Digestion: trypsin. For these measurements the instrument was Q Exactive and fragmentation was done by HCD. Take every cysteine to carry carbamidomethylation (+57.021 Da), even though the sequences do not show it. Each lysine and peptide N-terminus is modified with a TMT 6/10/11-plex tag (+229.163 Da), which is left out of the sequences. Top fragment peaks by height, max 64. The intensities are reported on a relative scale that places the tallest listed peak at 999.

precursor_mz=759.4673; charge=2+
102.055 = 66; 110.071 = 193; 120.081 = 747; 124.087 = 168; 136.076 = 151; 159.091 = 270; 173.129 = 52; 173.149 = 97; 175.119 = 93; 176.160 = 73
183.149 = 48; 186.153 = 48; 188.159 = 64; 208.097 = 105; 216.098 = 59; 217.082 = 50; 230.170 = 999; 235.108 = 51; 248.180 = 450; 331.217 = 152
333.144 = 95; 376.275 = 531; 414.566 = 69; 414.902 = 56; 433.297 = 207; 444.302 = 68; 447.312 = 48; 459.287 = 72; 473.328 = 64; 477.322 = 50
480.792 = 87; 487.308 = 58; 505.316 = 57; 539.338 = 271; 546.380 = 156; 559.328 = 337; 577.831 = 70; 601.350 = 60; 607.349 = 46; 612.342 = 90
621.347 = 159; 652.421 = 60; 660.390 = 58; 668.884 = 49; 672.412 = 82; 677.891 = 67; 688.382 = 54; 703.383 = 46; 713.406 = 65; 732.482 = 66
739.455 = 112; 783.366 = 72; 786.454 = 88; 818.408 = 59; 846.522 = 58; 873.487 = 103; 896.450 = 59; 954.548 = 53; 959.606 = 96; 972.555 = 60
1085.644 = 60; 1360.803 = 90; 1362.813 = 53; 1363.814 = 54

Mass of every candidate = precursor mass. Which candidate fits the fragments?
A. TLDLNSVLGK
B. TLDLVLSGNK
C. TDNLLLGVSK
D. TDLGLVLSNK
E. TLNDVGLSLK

(A)

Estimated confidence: almost certain
Annotated peaks: 376.275 y1 +K | 433.297 y2 +G | 546.380 y3 +L | 732.482 y5 +SV | 846.522 y6 +N | 959.606 y7 +L | 331.217 b1 +T | 444.302 b2 +L | 559.328 b3 +D | 672.412 b4 +L | 786.454 b5 +N | 873.487 b6 +S | 972.555 b7 +V | 1085.644 b8 +L | 954.548 b7-H2O | 230.170 whole tag